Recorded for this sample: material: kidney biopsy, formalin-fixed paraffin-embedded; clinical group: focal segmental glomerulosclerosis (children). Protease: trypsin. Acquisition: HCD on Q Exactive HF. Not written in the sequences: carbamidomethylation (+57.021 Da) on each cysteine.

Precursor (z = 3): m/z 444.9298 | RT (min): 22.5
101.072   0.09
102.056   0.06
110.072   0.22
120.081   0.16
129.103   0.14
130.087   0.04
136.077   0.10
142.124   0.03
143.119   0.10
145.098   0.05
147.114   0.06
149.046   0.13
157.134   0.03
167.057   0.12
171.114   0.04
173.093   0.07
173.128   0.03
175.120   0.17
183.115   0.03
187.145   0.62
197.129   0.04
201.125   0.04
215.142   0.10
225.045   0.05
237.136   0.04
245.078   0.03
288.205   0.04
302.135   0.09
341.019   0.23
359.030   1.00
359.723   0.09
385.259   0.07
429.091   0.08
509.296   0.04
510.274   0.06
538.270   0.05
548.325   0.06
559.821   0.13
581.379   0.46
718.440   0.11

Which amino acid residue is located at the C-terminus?
Arginine, i.e. R.

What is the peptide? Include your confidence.
1. TITAEVHPVPLR [almost certain, 99%]

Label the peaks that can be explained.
{"y1": 175.120, "y2": 288.205, "y3": 385.259, "y5": 581.379, "y6": 718.440, "y6^2": 359.723, "y9^2": 509.296, "y10^2": 559.821, "b2": 215.142, "b2-H2O": 197.129, "a2": 187.145, "TA-CO internal": 145.098, "TA internal": 173.093, "VH internal": 237.136, "TAE internal": 302.135, "imm(E)": 102.056, "imm(H)": 110.072}

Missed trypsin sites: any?
None were missed.

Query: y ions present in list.
y1, y2, y3, y5, y6, y9 and y10.

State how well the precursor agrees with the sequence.
Calculated m/z: 444.9260; error: +8.6 ppm.

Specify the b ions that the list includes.
b2.